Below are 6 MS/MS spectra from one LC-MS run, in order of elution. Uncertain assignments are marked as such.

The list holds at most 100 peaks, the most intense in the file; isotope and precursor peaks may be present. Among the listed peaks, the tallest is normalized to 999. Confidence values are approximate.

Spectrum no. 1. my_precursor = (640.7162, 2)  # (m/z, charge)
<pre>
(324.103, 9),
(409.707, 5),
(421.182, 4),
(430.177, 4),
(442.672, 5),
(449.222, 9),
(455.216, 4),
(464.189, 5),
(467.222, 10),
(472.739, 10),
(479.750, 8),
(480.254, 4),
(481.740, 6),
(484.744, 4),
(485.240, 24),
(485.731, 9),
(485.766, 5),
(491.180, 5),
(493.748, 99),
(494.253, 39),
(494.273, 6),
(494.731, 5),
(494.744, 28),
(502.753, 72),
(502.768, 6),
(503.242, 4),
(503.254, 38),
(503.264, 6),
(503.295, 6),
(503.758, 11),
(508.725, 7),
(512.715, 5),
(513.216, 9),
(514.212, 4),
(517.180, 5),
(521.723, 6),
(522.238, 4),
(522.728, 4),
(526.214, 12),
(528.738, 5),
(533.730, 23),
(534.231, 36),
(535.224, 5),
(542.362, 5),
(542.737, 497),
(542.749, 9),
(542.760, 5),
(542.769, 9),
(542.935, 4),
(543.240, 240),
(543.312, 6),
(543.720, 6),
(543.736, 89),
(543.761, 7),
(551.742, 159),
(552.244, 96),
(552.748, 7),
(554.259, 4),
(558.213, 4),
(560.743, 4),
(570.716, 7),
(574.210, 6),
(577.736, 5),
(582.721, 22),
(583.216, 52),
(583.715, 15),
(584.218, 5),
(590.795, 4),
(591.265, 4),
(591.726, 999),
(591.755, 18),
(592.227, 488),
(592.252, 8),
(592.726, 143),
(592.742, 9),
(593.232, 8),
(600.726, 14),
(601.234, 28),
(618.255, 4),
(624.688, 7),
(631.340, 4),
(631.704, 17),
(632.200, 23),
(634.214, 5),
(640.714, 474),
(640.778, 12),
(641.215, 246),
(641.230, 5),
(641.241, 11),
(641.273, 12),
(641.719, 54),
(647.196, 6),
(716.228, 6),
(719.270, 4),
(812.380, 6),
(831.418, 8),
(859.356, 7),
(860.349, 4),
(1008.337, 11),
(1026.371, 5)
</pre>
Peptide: S[Phospho]RSRS[Phospho]Y[Phospho]ER (prob. 0.20) or S[Phospho]RS[Phospho]RSY[Phospho]ER (prob. 0.15) or SRS[Phospho]RS[Phospho]Y[Phospho]ER (prob. 0.10) or S[Phospho]RS[Phospho]RS[Phospho]YER (prob. 0.10)
Interpreted peaks (top candidate):
324.103  b2
859.356  y6-98
430.177  y6-98^2
716.228  b5-18
1008.337  b7-98
591.726  prec-98^2
631.704  prec-18^2
632.200  prec-17^2
640.714  prec^2
592.227  prec-98^2 M+1
592.726  prec-98^2 M+2
593.232  prec-98^2 M+3
641.215  prec^2 M+1

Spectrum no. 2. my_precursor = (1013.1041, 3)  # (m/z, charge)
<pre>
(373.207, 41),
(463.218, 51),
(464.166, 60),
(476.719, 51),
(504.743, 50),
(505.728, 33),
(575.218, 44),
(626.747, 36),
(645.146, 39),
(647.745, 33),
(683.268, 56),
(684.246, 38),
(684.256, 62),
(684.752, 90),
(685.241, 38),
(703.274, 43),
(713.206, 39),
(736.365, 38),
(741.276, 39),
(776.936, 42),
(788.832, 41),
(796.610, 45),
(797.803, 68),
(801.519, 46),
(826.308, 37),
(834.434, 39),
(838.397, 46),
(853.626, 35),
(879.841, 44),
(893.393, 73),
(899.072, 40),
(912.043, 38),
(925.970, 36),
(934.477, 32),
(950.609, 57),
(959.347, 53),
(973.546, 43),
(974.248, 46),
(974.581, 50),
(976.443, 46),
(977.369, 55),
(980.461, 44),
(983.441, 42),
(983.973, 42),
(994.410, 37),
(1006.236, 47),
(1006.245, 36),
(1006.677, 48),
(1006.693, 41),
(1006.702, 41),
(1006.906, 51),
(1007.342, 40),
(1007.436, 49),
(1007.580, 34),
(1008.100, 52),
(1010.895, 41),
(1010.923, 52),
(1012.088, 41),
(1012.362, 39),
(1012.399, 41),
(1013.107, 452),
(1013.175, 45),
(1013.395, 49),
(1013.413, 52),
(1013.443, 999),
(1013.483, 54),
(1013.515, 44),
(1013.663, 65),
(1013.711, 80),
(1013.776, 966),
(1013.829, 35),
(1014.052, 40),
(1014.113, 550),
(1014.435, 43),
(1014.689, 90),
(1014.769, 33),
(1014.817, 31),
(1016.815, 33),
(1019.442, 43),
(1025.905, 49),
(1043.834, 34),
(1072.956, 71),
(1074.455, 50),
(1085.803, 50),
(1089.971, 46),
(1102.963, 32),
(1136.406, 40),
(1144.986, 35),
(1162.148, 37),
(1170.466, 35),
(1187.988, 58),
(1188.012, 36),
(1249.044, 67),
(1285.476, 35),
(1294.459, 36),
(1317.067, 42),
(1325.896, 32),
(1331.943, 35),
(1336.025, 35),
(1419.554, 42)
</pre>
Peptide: TTPDHAPLS[Phospho]PQSSVASSGSEQTEEQGSSR (prob. 0.15) or TT[Phospho]PDHAPLSPQSSVASSGSEQTEEQGSSR (prob. 0.10) or T[Phospho]TPDHAPLSPQSSVASSGSEQTEEQGSSR (prob. 0.10)
Interpreted peaks (top candidate):
893.393  y8
1019.442  y20^2
1072.956  b21^2
1188.012  b23^2
1010.923  y20-17^2
736.365  b15-98^2
1007.436  prec-17^3
1013.107  prec^3

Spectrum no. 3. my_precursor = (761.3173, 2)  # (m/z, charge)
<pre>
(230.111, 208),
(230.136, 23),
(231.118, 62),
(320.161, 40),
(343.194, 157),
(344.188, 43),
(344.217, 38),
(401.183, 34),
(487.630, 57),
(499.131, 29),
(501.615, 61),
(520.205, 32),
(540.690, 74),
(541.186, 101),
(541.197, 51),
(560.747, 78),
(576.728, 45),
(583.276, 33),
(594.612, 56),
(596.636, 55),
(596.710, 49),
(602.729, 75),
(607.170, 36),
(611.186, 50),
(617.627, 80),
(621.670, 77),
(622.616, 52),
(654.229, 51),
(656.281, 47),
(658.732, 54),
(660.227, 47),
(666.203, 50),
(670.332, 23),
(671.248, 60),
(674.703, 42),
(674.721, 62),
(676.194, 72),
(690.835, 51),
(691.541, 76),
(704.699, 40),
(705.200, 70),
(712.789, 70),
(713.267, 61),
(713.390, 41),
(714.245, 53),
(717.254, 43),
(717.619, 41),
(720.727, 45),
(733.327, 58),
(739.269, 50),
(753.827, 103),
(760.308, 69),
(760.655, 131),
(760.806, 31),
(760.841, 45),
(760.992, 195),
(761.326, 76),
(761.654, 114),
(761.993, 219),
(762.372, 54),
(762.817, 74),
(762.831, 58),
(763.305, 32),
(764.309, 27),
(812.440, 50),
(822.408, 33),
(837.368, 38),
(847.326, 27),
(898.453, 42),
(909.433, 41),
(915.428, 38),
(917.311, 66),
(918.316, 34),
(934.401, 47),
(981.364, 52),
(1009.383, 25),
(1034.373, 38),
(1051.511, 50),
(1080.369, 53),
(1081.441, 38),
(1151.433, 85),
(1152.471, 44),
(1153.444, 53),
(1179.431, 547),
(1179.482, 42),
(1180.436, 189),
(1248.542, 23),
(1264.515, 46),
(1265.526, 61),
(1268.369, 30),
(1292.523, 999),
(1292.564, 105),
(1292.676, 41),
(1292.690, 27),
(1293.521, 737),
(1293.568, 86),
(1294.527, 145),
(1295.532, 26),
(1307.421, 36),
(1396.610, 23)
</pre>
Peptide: no reliable match

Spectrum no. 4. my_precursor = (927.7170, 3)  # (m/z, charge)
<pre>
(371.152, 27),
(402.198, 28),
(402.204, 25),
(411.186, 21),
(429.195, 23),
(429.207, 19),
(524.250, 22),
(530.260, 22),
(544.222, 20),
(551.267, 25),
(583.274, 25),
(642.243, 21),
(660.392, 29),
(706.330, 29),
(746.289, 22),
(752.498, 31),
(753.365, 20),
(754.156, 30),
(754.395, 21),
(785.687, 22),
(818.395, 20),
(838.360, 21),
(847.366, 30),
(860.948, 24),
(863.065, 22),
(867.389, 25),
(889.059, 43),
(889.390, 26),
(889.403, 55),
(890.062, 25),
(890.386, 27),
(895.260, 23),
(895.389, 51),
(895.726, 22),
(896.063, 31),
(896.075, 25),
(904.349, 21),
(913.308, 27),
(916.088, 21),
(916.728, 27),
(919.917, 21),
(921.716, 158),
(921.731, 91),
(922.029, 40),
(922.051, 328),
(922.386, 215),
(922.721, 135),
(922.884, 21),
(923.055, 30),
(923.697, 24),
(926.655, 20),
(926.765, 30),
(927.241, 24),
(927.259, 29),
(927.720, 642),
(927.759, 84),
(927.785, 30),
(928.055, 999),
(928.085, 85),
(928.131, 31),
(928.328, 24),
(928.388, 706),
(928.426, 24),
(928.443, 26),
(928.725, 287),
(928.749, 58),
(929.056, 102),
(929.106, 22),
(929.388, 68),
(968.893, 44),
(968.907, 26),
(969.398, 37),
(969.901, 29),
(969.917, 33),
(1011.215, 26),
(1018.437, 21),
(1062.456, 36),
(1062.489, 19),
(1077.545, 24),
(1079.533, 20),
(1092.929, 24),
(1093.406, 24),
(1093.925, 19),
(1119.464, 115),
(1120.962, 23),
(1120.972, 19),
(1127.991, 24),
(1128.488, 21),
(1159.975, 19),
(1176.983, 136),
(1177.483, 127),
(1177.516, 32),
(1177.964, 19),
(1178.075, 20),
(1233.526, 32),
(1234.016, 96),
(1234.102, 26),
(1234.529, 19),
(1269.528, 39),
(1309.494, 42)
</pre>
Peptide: EDALDDSVSSSS[Phospho]VHAS[Phospho]PLASS[Phospho]PVRK (prob. 0.40) or EDALDDSVSSSS[Phospho]VHAS[Phospho]PLAS[Phospho]SPVRK (prob. 0.15) or EDALDDSVS[Phospho]SSSVHAS[Phospho]PLASS[Phospho]PVRK (prob. 0.10) or EDALDDSVSSS[Phospho]SVHAS[Phospho]PLASS[Phospho]PVRK (prob. 0.10)
Interpreted peaks (top candidate):
753.365  y6
838.360  y14^2
968.907  y17^2
1018.437  y18^2
1119.464  y20^2
1176.983  y21^2
1233.526  y22^2
429.195  b4
544.222  b5
746.289  b7
919.917  y17-98^2
1127.991  y21-98^2
411.186  b4-18
1092.929  b21-98^2
1309.494  b24-17^2
921.716  prec-18^3
922.051  prec-17^3
927.720  prec^3
922.386  prec-17^3 M+1
922.721  prec-17^3 M+2
923.055  prec-17^3 M+3
928.055  prec^3 M+1
1128.488  y21-98^2 M+1
1177.483  y21^2 M+1

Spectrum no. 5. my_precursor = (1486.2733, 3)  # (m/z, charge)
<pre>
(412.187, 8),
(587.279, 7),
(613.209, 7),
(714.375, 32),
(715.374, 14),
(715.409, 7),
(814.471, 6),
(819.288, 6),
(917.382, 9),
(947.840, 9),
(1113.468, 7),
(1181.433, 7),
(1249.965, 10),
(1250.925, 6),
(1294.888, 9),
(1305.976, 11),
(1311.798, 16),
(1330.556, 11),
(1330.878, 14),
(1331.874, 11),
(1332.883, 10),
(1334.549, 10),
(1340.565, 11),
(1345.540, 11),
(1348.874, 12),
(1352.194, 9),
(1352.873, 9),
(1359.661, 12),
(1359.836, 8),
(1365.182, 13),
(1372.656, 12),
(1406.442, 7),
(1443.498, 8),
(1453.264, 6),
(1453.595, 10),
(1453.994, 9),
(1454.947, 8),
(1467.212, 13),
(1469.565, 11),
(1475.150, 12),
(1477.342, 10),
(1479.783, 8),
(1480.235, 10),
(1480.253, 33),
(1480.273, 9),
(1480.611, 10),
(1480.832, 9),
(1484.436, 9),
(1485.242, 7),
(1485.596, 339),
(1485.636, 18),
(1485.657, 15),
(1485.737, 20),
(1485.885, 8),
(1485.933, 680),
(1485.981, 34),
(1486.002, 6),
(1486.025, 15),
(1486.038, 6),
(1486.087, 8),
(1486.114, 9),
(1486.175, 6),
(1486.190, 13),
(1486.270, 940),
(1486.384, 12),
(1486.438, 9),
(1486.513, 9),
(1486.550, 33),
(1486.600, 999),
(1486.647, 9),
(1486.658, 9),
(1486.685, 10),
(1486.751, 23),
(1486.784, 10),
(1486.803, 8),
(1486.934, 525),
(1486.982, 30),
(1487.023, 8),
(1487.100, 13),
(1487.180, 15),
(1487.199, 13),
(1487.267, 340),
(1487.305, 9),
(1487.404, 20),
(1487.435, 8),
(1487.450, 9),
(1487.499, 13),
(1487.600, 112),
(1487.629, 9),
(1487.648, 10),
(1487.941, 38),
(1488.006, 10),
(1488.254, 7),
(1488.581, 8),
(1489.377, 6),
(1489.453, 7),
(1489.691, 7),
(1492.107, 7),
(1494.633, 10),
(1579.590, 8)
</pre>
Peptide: EADEEGGENGPADQGFQPQEEEEREDSDT[Phospho]EEQVPEALER via the M+2 peak (prob. 0.30) or EADEEGGENGPADQGFQPQEEEEREDS[Phospho]DTEEQVPEALER via the M+2 peak (prob. 0.25)
Interpreted peaks (top candidate):
714.375  y6
613.209  b6-18
1579.590  b29-98^2
1485.596  prec^3
715.374  y6 M+1

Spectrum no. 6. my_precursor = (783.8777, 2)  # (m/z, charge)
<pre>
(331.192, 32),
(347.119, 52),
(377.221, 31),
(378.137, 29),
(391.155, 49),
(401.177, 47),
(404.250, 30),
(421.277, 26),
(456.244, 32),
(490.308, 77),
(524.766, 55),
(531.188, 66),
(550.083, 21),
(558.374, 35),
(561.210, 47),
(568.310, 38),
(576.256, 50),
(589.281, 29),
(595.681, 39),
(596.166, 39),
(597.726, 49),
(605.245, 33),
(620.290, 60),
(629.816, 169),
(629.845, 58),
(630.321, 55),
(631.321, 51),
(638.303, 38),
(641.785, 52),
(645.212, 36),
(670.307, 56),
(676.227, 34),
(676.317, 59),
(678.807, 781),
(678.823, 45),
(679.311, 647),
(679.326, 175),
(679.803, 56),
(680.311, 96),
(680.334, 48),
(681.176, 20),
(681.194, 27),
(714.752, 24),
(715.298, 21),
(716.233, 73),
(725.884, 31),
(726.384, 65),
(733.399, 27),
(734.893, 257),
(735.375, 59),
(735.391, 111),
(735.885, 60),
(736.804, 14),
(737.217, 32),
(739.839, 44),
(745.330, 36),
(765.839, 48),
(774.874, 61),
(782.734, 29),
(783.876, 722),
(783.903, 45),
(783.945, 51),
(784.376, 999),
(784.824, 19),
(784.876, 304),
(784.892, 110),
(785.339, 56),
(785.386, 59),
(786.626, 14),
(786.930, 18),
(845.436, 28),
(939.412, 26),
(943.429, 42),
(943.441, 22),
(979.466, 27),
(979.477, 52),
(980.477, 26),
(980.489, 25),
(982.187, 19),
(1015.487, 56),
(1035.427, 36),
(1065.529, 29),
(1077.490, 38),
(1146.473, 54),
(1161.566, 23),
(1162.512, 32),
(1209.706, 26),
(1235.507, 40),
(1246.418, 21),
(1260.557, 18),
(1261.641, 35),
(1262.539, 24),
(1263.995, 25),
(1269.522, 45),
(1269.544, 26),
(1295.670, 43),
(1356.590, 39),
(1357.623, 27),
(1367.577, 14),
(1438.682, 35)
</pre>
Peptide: PLPLS[Phospho]PEEGYVSAK (prob. 0.60)
Interpreted peaks:
404.250  y4
979.477  y9
1146.473  y10
1356.590  y12
678.807  y12^2
421.277  b4
943.429  b8
735.375  y7-18
1161.566  y11-98
629.816  y12-98^2
670.307  y12-17^2
490.308  b5-98
845.436  b8-98
1065.529  b10-98
734.893  prec-98^2
774.874  prec-18^2
783.876  prec^2
630.321  y12-98^2 M+1
679.311  y12^2 M+1
735.391  prec-98^2 M+1
784.376  prec^2 M+1
784.876  prec^2 M+2
980.477  y9 M+1

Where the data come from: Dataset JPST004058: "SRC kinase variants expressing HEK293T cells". The origin of the sample is Homo sapiens. Sample conditions: strain: HEK293T; material: cell lysate; extract: TiO2 phosphopeptide enrichment. Proteins were digested with trypsin.